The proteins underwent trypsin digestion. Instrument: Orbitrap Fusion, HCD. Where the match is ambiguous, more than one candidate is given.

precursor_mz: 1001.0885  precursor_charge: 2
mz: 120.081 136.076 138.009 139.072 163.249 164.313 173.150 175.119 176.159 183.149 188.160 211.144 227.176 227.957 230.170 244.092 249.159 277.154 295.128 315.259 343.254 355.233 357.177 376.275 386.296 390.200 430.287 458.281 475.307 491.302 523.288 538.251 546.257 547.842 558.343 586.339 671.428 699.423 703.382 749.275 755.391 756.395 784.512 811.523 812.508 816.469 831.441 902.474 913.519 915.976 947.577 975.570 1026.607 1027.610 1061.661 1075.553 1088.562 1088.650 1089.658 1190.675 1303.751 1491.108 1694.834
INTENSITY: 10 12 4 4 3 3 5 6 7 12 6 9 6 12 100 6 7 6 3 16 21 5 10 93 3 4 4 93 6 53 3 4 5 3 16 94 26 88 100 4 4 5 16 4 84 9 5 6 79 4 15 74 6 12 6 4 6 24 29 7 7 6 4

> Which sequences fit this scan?
[+229.1629]-LDQLIYIPLPDDK[+229.1629]
Estimated probability: 99%
Also possible: none close

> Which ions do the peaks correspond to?
376.275 y1+ +K[+229.1629] | 491.302 y2+ +D | 703.382 y4+ +PD | 816.469 y5+ +L | 913.519 y6+ +P | 1026.607 y7+ +I | 343.254 b1+ +[+229.1629]-L | 458.281 b2+ +D | 586.339 b3+ +Q | 699.423 b4+ +L | 812.508 b5+ +I | 975.570 b6+ +Y | 1088.650 b7+ +I | 315.259 a1+ | 430.287 a2+ | 558.343 a3+ | 671.428 a4+ | 784.512 a5+ | 947.577 a6+ | 183.149 internal IP-CO | 211.144 internal IP | 227.176 internal LI | 244.092 internal DQ | 249.159 internal IY-CO | 277.154 internal IY | 355.233 internal QLI | 357.177 internal DQL | 538.251 internal PLPDD | 136.076 imm Y | 230.170 whole tag | 1089.658 b7+ isotope

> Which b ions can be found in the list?
b1, b2, b3, b4, b5, b6 and b7.

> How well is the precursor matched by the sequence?
Theoretical m/z = 1001.0873, thus error = +1.2 ppm.

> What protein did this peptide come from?
Transitional endoplasmic reticulum ATPase TER94 (TER94, Q7KN62), residues 636 to 648 (other genes whose proteins hold it: 1).

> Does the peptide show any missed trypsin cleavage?
Count: 0.